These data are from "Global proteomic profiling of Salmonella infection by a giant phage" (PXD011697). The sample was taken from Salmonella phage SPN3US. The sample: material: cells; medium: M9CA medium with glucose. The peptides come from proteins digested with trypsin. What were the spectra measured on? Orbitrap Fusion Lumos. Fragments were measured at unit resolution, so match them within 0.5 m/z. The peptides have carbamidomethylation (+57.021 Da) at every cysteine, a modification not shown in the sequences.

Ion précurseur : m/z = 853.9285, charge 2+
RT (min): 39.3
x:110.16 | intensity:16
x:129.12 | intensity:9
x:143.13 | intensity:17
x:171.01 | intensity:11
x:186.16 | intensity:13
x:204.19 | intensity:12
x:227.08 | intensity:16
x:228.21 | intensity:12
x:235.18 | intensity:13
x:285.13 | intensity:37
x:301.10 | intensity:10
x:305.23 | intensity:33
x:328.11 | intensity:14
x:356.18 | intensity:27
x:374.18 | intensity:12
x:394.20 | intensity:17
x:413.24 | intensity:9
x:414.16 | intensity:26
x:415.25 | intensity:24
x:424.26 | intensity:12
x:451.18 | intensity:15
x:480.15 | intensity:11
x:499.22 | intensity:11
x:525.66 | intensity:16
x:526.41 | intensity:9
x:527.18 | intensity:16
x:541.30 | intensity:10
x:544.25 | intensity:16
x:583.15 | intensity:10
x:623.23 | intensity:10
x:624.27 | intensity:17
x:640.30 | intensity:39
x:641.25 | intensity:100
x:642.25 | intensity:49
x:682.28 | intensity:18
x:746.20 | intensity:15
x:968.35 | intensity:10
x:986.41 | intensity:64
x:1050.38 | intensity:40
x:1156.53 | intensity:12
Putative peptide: GLNAMGIPHQM[Oxidation]HVTGK
Match probability: 0.99
Close rivals: none
Calculated monoisotopic mass: 1705.8392 Da | Error: +1.9 ppm | Matched intensity: 39% | Backbone bonds with an ion: 8 of 15 | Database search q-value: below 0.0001 | Measured neutral mass: 1705.842 Da | Stretches of unproven order: G1-L2, M5-G6, P8-M11, H12-V13, G15-K16
Annotation: [(1050.38, "y9"), (640.30, "b7-17"), (285.13, "b3"), (305.23, "y3"), (356.18, "b4"), (143.13, "a2"), (110.16, "Imm-H"), (527.18, "b6-17"), (525.66, "y9^2"), (544.25, "b6"), (328.11, "a4"), (186.16, "y2-18"), (204.19, "y2"), (171.01, "b2"), (541.30, "y5"), (129.12, "y1-18")]